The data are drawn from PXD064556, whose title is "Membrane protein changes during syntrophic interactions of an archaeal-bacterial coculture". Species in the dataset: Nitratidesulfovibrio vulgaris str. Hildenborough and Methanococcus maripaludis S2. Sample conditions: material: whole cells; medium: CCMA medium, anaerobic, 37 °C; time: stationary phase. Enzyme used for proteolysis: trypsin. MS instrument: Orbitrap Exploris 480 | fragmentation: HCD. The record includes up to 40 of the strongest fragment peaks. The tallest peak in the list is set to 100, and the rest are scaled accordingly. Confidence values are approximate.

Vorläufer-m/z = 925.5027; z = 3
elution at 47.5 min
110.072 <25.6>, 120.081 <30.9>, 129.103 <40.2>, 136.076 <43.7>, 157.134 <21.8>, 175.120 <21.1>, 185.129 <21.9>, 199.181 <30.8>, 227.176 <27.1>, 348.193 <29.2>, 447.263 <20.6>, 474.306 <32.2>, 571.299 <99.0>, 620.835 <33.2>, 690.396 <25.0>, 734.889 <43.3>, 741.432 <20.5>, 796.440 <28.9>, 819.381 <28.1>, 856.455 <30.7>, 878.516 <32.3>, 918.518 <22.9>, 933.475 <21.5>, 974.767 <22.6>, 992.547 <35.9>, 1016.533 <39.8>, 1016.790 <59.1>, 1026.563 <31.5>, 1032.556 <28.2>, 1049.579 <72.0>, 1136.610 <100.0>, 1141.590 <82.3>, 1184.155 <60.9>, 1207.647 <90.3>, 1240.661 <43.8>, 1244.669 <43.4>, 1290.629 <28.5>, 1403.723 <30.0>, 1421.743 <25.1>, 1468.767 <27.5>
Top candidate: AIGRETLDGLDVLDVASGNGSFLSVLR
How sure: high
Could also be: none in contention
Formula: C120H200N34O41; Theoretical neutral mass: 2773.4610 Da; Cleavages seen: 14 of 26; Neutral mass: 2773.486 Da
Assignments: 120.081 imm(F) | 157.134 a(2) | 175.120 y(1) | 185.129 b(2) | 474.306 y(4) | 571.299 b(11)++ | 620.835 b(12)++ | 734.889 b(14)++ | 741.432 b(7) | 856.455 b(8) | 878.516 y(8) | 1026.563 b(10) | 1032.556 y(10)-NH3 | 1049.579 y(10) | 1136.610 y(11) | 1141.590 b(11) | 1207.647 y(12) | 1240.661 b(12) | 1403.723 y(14)-H2O | 1421.743 y(14) | 1468.767 b(14)
Probable second peptide in the scan: IAYVLEEVDAEMQVLK [z=2] - 348.193 b(3) | 447.263 b(4) | 933.475 y(8) | 1290.629 y(11)